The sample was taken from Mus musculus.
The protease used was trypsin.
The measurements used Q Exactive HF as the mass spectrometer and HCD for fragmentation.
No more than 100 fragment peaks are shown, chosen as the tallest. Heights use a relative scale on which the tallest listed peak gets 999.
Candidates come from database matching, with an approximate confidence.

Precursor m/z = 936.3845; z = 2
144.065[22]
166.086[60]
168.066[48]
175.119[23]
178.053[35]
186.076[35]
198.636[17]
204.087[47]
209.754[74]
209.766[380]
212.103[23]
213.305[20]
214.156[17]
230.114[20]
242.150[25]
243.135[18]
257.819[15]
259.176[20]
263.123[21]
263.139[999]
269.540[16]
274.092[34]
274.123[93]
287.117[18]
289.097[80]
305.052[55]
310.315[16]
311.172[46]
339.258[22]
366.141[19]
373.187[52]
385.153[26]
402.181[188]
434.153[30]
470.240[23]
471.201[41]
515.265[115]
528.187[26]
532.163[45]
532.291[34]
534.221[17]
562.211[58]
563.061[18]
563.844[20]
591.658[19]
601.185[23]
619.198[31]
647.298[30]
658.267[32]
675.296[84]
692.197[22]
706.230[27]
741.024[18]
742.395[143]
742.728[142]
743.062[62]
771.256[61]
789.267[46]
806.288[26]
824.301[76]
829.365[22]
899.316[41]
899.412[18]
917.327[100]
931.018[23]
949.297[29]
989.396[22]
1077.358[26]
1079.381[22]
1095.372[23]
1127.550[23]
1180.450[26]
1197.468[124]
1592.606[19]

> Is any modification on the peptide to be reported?
Yep: carbamidomethylation on C2, carbamidomethylation on C5, carbamidomethylation on C8 and carbamidomethylation on C10.

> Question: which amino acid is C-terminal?
Phenylalanine, F.

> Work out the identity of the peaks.
- 166.086: y1 +F
- 263.139: y2 +P
- 1197.468: y11
- 274.123: b2 +LC(+57.02)
- 402.181: b3 +Q
- 515.265: b4 +L
- 675.296: b5 +C(+57.02)
- 829.365: b7 +PG
- 989.396: b8 +C(+57.02)
- 373.187: y3-H2O
- 1180.450: y11-NH3
- 385.153: b3-NH3
- 658.267: b5-NH3
- 1592.606: b14-NH3
- 647.298: a5
- 212.103: TQ-H2O internal
- 214.156: QL-CO internal
- 230.114: TQ internal
- 242.150: QL internal
- 289.097: C(+57.02)Q internal
- 532.163: PGC(+57.02)GC(+57.02) internal
- 562.211: C(+57.02)QLC(+57.02) internal
- 619.198: PGC(+57.02)GC(+57.02)S internal

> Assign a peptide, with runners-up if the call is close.
LC(+57.02)QLC(+57.02)PGC(+57.02)GC(+57.02)SSTQPF
Reliability: almost certain

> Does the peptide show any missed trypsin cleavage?
There are none.

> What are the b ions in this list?
b2, b3, b4, b5, b7 and b8.

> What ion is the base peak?
The ion y2 gives the peak at m/z 263.139; it corresponds to the last 2 residues (PF), charge 1+.

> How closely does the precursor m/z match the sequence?
Expected m/z 936.3808; deviation +4.0 ppm.